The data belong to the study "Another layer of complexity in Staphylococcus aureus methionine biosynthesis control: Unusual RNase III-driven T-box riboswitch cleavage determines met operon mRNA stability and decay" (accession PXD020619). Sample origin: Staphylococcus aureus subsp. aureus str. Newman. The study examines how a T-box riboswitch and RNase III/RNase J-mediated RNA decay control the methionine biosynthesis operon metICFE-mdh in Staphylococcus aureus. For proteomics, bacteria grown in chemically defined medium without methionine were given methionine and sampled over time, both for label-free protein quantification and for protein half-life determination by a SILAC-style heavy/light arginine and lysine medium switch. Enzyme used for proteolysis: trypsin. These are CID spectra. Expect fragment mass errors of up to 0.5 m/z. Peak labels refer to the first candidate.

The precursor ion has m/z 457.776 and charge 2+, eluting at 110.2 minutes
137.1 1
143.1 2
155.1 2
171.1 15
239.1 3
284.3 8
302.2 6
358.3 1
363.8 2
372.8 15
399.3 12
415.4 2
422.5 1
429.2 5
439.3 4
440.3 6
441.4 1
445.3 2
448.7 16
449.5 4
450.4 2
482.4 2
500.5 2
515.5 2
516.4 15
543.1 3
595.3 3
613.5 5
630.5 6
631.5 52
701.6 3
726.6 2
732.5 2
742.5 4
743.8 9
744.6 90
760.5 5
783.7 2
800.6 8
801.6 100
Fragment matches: 171.1 -> b2; 302.2 -> y2; 372.8 -> y6++; 399.3 -> b4; 448.7 -> parent-H2O++; 500.5 -> b5; 516.4 -> y4; 631.5 -> y5; 742.5 -> b7-H2O; 744.6 -> y6; 760.5 -> b7; 801.6 -> y7
Possible peptides: {"LGLDTIFK(+8.01)": "99%"}
Theoretical neutral mass: 913.5364 Da
Matched intensity: 78%
Cleavages seen: 7 of 7
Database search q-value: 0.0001
Protein's organism: Staphylococcus aureus
Residues the ladder does not order: none